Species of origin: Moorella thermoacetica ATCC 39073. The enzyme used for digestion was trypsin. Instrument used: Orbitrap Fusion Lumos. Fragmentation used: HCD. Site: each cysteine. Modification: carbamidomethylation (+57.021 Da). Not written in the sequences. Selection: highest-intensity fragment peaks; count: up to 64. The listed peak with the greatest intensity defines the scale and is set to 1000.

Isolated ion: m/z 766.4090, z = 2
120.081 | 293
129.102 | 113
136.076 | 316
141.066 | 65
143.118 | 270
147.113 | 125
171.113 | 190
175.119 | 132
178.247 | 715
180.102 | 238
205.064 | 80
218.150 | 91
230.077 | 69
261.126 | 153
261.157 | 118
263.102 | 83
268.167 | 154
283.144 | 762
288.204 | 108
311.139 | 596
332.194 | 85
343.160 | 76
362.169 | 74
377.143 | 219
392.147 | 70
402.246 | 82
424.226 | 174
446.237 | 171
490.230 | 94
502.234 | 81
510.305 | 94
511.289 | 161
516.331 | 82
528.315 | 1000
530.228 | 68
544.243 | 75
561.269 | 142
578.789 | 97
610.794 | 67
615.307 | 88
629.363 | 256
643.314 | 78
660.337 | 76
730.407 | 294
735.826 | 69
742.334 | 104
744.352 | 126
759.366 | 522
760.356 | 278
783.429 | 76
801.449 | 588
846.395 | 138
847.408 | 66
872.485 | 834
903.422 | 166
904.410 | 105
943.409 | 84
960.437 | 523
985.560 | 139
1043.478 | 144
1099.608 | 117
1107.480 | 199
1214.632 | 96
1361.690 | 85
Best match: AVFDNLAATTPK(ac)NK [strong, 90%]
PTMs: acetylation on K12
Formula: C68H110N18O22
Calculated mass: 1530.8042 Da
Precursor mass error: -0.5 ppm
Explained intensity: 42%
Assignments: 528.315 y4+ | 872.485 y8+ | 801.449 y7+ | 730.407 y6+ | 120.081 F immonium | 143.118 a2+ | 629.363 y5+ | 377.143 int. FDN | 171.113 b2+ | 511.289 y4-NH3+ | 985.560 y9+ | 147.113 y1+ | 261.157 y2+ | 1099.608 y10+ | 129.102 y1-H2O+ | 1214.632 y11+ | 510.305 y4-H2O+ | 490.230 int. FDNL | 643.314 b6-NH3+ | 660.337 b6+ | 783.429 y7-H2O+ | 343.160 int. DNL | 362.169 int. VFD | 530.228 b5-NH3+